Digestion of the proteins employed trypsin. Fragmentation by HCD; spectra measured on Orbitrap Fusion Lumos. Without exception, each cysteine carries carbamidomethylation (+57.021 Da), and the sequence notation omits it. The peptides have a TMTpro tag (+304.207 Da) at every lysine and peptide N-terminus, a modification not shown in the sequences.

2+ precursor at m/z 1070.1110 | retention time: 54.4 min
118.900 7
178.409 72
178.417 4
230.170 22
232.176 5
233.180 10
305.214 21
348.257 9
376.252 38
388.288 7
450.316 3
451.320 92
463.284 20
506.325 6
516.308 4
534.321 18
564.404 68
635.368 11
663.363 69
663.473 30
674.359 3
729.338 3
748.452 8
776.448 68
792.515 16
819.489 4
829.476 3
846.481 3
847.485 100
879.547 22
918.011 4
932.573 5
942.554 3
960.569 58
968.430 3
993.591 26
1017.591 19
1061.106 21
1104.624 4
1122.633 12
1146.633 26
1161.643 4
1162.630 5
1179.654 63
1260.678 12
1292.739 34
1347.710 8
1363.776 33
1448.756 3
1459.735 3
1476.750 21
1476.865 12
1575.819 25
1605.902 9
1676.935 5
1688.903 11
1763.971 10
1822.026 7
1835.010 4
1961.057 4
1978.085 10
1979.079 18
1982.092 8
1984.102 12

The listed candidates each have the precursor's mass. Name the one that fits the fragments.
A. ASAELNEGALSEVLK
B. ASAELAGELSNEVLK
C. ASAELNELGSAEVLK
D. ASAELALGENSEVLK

Chosen: D (ASAELALGENSEVLK).

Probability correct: 99%
Peak identities: 451.320 [y1] | 564.404 [y2] | 663.473 [y3] | 792.515 [y4] | 879.547 [y5] | 993.591 [y6] | 1122.633 [y7] | 1179.654 [y8] | 1292.739 [y9] | 1363.776 [y10] | 1476.865 [y11] | 1605.902 [y12] | 1676.935 [y13] | 1763.971 [y14] | 376.252 [b1] | 463.284 [b2] | 534.321 [b3] | 663.363 [b4] | 776.448 [b5] | 847.485 [b6] | 960.569 [b7] | 1017.591 [b8] | 1146.633 [b9] | 1260.678 [b10] | 1347.710 [b11] | 1476.750 [b12] | 1575.819 [b13] | 1688.903 [b14] | 1104.624 [y7-H2O] | 1161.643 [y8-H2O] | 1162.630 [y8-NH3] | 516.308 [b3-H2O] | 829.476 [b6-H2O] | 942.554 [b7-H2O] | 1459.735 [b12-NH3] | 348.257 [a1] | 506.325 [a3] | 635.368 [a4] | 748.452 [a5] | 819.489 [a6] | 932.573 [a7] | 1448.756 [a12] | 1061.106 [p-H2O++] | 305.214 [cleaved tag]